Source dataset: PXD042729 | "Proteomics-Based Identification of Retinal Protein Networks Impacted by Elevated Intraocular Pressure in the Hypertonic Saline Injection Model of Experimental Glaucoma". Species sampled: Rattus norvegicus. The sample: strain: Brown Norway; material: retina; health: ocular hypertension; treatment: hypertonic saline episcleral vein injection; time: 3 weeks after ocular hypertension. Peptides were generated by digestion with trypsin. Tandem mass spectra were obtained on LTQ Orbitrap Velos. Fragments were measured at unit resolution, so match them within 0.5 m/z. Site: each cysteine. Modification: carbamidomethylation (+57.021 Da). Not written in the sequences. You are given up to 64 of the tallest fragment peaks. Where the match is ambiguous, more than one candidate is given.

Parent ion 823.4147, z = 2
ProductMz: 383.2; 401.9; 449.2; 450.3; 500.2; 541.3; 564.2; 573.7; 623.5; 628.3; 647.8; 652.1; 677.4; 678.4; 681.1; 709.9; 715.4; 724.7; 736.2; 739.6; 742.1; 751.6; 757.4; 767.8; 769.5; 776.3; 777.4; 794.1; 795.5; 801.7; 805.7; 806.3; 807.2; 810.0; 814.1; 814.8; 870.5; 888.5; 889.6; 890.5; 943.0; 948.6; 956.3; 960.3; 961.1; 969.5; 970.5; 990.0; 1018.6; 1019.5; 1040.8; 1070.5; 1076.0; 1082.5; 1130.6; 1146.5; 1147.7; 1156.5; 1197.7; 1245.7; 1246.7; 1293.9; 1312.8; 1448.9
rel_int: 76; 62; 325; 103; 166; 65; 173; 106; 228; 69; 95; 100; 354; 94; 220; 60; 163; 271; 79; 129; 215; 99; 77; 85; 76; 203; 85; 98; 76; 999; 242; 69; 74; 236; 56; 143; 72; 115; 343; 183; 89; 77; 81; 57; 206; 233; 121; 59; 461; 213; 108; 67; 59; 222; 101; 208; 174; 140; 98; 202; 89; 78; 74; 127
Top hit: TPSDVKELVLDNCR (0.99)
Modified residues: only the fixed ones
Bond coverage: 9 of 13
Protein: Acidic leucine-rich nuclear phosphoprotein 32 family member A (Anp32a, P49911)
Position in protein: 15-28
Species: Rattus norvegicus
Residues the ladder does not order: T1-S3, N12-R14
Fragment annotation: 449.2 is y3 | 564.2 is y4 | 677.4 is y5 | 776.3 is y6 | 889.6 is y7 | 1018.6 is y8 | 1146.5 is y9 | 1245.7 is y10 | 623.5 is y10 2+ | 681.1 is y11 2+ | 500.2 is b5 | 628.3 is b6 | 757.4 is b7 | 870.5 is b8 | 969.5 is b9 | 1082.5 is b10 | 1197.7 is b11 | 383.2 is b4-H2O | 450.3 is y3 13C | 678.4 is y5 13C | 777.4 is y6 13C | 890.5 is y7 13C | 970.5 is b9 13C | 1019.5 is y8 13C | 1147.7 is y9 13C | 1246.7 is y10 13C